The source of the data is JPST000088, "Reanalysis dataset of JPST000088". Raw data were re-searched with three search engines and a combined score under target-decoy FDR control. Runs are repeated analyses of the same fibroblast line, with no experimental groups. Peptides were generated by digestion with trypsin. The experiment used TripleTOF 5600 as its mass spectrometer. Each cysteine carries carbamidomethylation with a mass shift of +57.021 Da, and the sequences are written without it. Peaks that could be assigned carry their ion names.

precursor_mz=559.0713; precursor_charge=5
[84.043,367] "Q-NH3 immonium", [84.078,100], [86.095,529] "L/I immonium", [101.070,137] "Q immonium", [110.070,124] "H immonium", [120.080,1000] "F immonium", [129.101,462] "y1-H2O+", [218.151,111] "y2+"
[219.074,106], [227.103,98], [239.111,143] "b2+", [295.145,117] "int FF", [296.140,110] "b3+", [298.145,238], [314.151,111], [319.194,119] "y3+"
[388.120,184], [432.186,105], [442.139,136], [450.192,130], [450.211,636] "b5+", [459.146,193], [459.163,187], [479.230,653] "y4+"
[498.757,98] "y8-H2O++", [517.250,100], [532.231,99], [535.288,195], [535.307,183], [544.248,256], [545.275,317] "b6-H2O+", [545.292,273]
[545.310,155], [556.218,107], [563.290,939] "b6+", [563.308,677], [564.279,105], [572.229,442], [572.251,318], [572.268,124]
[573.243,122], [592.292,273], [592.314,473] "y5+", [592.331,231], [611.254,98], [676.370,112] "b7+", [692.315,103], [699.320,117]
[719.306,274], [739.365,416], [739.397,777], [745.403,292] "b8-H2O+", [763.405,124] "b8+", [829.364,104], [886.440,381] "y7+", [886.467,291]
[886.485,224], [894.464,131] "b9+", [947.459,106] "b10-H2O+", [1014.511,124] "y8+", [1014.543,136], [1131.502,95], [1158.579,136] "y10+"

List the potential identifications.
- HTGPGILSMANAGPNTNGSQFFICTAK, probability 0.99

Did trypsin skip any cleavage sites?
No, none.